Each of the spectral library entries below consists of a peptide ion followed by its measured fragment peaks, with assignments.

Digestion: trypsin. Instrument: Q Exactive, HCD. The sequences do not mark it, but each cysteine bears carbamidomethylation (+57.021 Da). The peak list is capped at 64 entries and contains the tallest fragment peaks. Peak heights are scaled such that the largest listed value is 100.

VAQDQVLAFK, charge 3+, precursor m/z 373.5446
84.045	13	imm(Q-NH3)
84.081	7	imm(K-NH3)
84.658	2	?
86.096	29	imm(L/I)
88.076	14	?
91.057	52	?
92.056	4	?
93.054	10	?
100.812	2	?
101.071	7	imm(Q)
116.483	2	?
120.081	12	imm(F)
129.102	10	y1-H2O
130.086	8	y1-NH3
136.075	3	?
140.143	6	?
143.117	4	a2
147.113	13	y1
157.084	3	?
159.113	2	?
163.017	3	?
167.055	2	?
171.113	5	b2
183.114	3	y3^2
191.117	3	?
200.104	2	?
244.093	8	?
269.979	2	?
270.953	10	?
278.646	4	?
285.009	20	?
287.007	66	?
288.967	7	?
292.926	2	?
294.181	11	y2
294.991	3	?
298.143	3	?
299.172	4	b3
300.060	2	?
300.974	3	?
301.061	2	?
303.022	2	?
305.017	6	?
313.005	3	?
315.130	2	internal AQD
337.038	4	?
343.161	4	internal DQV
345.221	2	?
355.070	18	?
357.068	100	?
365.218	11	y3
414.198	3	b4
431.223	3	?
459.310	3	?
467.964	2	?
478.303	13	y4
542.259	2	b5
558.378	3	?
644.411	2	?
645.409	5	?
657.473	2	?
889.303	2	?
1033.657	2	?
1114.055	3	?
Confidence: 0.99

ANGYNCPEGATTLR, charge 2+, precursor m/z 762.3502
110.071	4	?
127.039	3	?
127.087	2	?
129.103	6	?
132.077	2	?
133.043	3	imm(C(cam))
136.076	12	imm(Y)
138.055	5	?
141.067	3	?
143.119	5	?
157.098	5	?
158.093	3	a2
169.061	3	b2-NH3
169.097	2	?
175.119	9	y1
185.093	9	?
186.089	10	b2
193.098	5	?
208.762	2	?
214.768	2	?
225.098	6	b3-H2O
226.083	2	b3-NH3
238.084	2	?
243.110	17	b3
275.082	5	internal NC
278.116	4	internal YN
288.204	3	y2
298.177	7	?
307.141	4	?
335.134	6	internal NGY
360.168	12	?
361.150	12	?
378.179	7	a4
386.241	3	?
389.145	4	b4-NH3
389.252	5	y3
406.173	3	b4
458.167	9	?
475.195	3	?
486.162	4	?
490.302	10	y4
502.747	4	y9^2
503.193	6	b5-NH3
520.216	5	b5
557.146	3	?
561.337	4	y5
612.338	4	?
618.201	4	?
618.358	22	y6
660.288	3	?
663.218	3	b6-NH3
680.246	4	b6
729.391	3	y7-H2O
747.395	4	y7
826.440	4	y8-H2O
827.431	5	y8-NH3
844.454	100	y8
845.307	2	?
995.515	5	?
1004.488	23	y9
1101.495	6	y10-NH3
1118.531	25	y10
1119.520	9	?
1120.547	3	?
Confidence: 0.99

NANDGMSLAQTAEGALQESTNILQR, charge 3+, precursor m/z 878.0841
186.088	16	b2
212.104	12	?
242.151	32	internal LQ
247.145	11	?
258.109	41	internal QE
286.152	10	y2-NH3
303.178	56	y2
359.158	9	internal TAEG
371.194	10	internal LQE
399.236	9	y3-NH3
416.263	99	y3
430.195	10	internal QTAE
499.255	9	?
529.348	82	y4
535.786	15	y9-H2O^2
536.282	18	y9-NH3^2
542.724	14	?
543.217	13	?
551.729	11	?
578.243	13	?
578.751	15	?
599.295	15	?
603.224	11	b6
629.292	9	?
643.390	28	y5
644.378	43	?
671.778	10	?
680.281	9	?
698.366	11	?
744.440	34	y6
745.430	37	?
767.267	9	?
784.290	9	?
785.291	13	?
802.306	15	?
803.320	12	?
831.472	96	y7
832.464	94	?
856.320	10	?
857.341	10	b9-NH3
873.345	10	?
874.362	10	?
942.504	12	y8-H2O
943.493	20	y8-NH3
960.515	100	y8
1001.403	14	?
1002.426	13	b10
1053.550	24	?
1070.571	12	y9-H2O
1071.552	42	y9-NH3
1072.542	43	y20-NH3^2
1085.450	11	?
1088.575	97	y9
1102.450	9	?
1103.467	11	?
1201.660	34	y10
1202.653	41	?
1268.651	16	?
1273.695	11	?
1329.719	20	y12
1330.711	33	y12 13C
1431.617	9	b15
1458.770	9	y13
1459.754	19	?
Confidence: 0.90

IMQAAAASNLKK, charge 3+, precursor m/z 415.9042
87.056	8	imm(N)
87.100	8	?
88.076	7	?
101.071	6	imm(Q)
102.055	10	?
104.053	13	imm(M)
110.072	27	?
112.087	4	?
115.087	9	?
120.081	12	?
129.103	46	y1-H2O
130.066	9	?
130.087	12	y1-NH3
130.160	100	?
136.076	16	?
143.082	5	?
143.118	4	?
147.114	15	y1
149.075	5	?
157.060	5	?
157.098	4	?
158.093	4	?
169.134	28	?
175.119	17	?
209.060	5	?
216.099	4	?
217.138	19	a2
244.093	6	?
244.166	5	?
255.144	5	?
260.108	6	?
270.124	14	?
272.173	30	?
280.108	5	?
288.136	4	?
289.163	6	?
298.120	8	?
325.149	5	?
331.144	4	internal MQA
390.211	6	?
401.218	5	?
402.246	7	?
412.163	4	?
444.243	4	?
485.295	7	?
492.282	6	y10-H2O^2
492.785	8	y10-NH3^2
498.233	6	b5-NH3
506.281	7	?
513.278	6	?
515.259	16	b5
517.298	8	?
540.808	5	?
589.368	7	y5
645.338	4	?
660.409	9	y6
692.314	7	?
731.441	8	y7
802.486	4	y8
803.490	5	?
837.451	4	?
873.518	10	y9
1054.612	4	?
1264.244	4	?
Confidence: 0.99